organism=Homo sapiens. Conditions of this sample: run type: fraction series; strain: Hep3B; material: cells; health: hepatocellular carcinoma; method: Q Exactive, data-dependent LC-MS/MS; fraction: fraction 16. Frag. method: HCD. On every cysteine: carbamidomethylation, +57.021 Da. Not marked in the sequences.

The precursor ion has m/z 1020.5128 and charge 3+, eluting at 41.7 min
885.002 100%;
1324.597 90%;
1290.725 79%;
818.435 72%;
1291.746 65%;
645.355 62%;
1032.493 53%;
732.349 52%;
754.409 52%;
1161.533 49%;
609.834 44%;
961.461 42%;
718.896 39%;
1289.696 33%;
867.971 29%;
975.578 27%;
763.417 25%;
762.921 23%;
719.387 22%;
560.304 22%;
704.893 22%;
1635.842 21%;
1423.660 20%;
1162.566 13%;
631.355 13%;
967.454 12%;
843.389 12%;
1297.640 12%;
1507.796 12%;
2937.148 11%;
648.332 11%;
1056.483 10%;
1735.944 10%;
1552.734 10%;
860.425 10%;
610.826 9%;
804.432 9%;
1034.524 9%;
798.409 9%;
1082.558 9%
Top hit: LVYVHHLLGEGAFAQVYEATQGDLNDAK with an M+1 precursor, probability 90%
Mods: none
Chemical formula: C138H208N36O43
Bonds covered: 13 of 27
Protein's organism: Homo sapiens
Precursor neutral mass: 3058.517 Da (M+1 peak)
Assigned peaks:
885.002 100% [?];
1324.597 90% [y(12)];
1290.725 79% [?];
818.435 72% [b(15)(2+)];
1291.746 65% [?];
645.355 62% [b(12)(2+)];
1032.493 53% [y(10)];
732.349 52% [y(7)];
754.409 52% [b(14)(2+)];
1161.533 49% [y(11)];
609.834 44% [b(11)(2+)];
961.461 42% [y(9)];
718.896 39% [b(13)(2+)];
1289.696 33% [b(12)];
867.971 29% [b(16)(2+)];
975.578 27% [b(8)];
763.417 25% [?];
762.921 23% [?];
719.387 22% [?];
560.304 22% [y(5)];
704.893 22% [?];
1635.842 21% [b(15)];
1423.660 20% [y(13)];
1162.566 13% [?];
631.355 13% [?];
967.454 12% [?];
843.389 12% [y(8)-NH3];
1297.640 12% [b(24)-H2O(2+)];
1507.796 12% [b(14)];
2937.148 11% [?];
648.332 11% [?];
1056.483 10% [?];
1735.944 10% [?];
1552.734 10% [?];
860.425 10% [y(8)];
610.826 9% [?];
804.432 9% [?];
1034.524 9% [?];
798.409 9% [?];
1082.558 9% [?]